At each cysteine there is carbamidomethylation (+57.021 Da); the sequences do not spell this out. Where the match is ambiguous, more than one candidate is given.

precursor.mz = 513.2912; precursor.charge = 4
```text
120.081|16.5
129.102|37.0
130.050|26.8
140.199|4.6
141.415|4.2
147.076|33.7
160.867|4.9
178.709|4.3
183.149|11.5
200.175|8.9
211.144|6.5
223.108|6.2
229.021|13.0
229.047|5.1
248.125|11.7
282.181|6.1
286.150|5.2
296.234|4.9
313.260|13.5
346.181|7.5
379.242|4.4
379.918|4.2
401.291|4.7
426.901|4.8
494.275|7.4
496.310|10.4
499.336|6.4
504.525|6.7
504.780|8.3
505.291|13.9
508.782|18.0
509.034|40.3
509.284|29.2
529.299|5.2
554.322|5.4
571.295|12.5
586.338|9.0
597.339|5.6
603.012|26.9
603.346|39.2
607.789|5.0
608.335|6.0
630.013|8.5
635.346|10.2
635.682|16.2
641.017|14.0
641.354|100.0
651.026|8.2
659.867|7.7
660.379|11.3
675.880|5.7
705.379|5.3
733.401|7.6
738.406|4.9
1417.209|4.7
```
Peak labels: 346.181 y_4, 571.295 y_6, 286.150 y_6 2+, 586.338 y_11 2+, 659.867 y_12 2+, 733.401 y_13 2+, 603.012 y_16 3+, 641.354 y_17 3+, 504.780 b_8-H2O 2+, 508.782 prec-H2O 4+, 509.034 prec-NH3 4+, 282.181 int(AIP), 120.081 immonium F, 509.284 prec-NH3 4+ M+1, 603.346 y_16 3+ M+1
Proposed peptide: KDGRKFFFIRAIPQGGRG (high, 90%)
Mods: none
Formula: C94H148N30O22
Calculated mass: 2049.1384 Da
Precursor neutral mass: 2049.136 Da
Residues the ladder does not order: G3-K5, F8-I12, P13-Q14, G15-G18

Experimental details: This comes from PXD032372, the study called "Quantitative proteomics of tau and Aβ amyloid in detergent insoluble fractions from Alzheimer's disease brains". The sample comes from Homo sapiens. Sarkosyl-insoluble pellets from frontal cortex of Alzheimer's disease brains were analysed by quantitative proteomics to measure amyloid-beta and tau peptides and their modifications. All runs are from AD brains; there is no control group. Conditions of this sample: material: frontal cortex; clinical group: Alzheimer's disease. Protease for the digest: Lys-N. The instrument in this experiment was Orbitrap Eclipse; ions were fragmented by HCD.